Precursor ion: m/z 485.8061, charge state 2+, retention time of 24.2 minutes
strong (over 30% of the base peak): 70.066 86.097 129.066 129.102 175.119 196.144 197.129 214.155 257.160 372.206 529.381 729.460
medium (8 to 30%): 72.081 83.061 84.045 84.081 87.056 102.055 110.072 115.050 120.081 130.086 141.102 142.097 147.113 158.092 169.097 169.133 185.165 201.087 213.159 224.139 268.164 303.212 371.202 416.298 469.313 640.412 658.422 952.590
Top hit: QIAEILKR [confident]
Calculated mass: 969.5971 Da
From protein: Small ribosomal subunit protein uS8 (rpsH, A0A0B6ACC3)
Neutral mass: 969.598 Da
Peak assignments: y1 (175.12), y2 (303.21), y3 (416.30), y4 (529.38), y5 (658.42), y6 (729.46), y1-NH3 (158.09), y5-H2O (640.41), b2-H2O (224.14), a2 (214.16), imm(E-H2O) (84.05), imm(K-NH3) (84.08), imm(L/I) (86.10), imm(E) (102.06)

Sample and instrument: The sample under study is from Priestia megaterium NBRC 15308 = ATCC 14581. Conditions of this sample: strain: NBRC 15308 (ATCC 14581). Protein digestion was performed with trypsin. Measured on Q Exactive.